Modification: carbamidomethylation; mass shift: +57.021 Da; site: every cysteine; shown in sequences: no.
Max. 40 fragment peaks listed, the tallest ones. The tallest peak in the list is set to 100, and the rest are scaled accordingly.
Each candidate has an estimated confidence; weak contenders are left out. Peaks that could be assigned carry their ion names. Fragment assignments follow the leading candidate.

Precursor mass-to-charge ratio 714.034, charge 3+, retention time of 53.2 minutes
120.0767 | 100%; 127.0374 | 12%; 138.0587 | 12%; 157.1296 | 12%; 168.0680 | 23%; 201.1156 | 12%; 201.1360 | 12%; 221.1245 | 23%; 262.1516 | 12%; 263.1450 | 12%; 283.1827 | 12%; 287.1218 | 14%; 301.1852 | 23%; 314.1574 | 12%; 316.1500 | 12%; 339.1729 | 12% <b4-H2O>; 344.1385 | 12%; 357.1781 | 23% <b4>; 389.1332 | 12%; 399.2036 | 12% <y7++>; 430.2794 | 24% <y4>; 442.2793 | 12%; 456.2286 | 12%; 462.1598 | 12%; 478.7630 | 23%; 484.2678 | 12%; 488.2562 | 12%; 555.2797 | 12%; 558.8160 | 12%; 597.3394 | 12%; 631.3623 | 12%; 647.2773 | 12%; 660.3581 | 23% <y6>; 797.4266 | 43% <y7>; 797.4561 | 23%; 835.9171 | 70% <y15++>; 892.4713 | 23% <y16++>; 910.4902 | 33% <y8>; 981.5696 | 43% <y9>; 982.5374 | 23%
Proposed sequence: AGLDLDCGPFLAIHTEAAIR
Estimated probability: 0.90
Close rivals: nothing close
Calculated monoisotopic mass: 2139.0783 Da; Intensity explained: 37%; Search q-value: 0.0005; Neutral mass: 2139.080 Da; Order taken from the database: A1-D4, D6-L11, T15-E16, A17-R20

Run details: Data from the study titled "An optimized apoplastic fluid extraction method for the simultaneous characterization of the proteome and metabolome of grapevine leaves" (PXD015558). The sample is from Vitis vinifera. The study optimises a vacuum-infiltration-centrifugation method to extract apoplastic fluid from grapevine leaves for simultaneous proteome and metabolome profiling. Two cultivars, Trincadeira and Regent, were sampled from clonal plants. Proteins were fractionated by 1D gel and digested in-gel. Recorded for this sample: material: leaf apoplastic fluid; extract: apoplastic proteins, methanol/ammonium acetate precipitated, in-gel trypsin digest. Digestion of the proteins employed trypsin. Measurements were performed with TripleTOF 6600 as the instrument.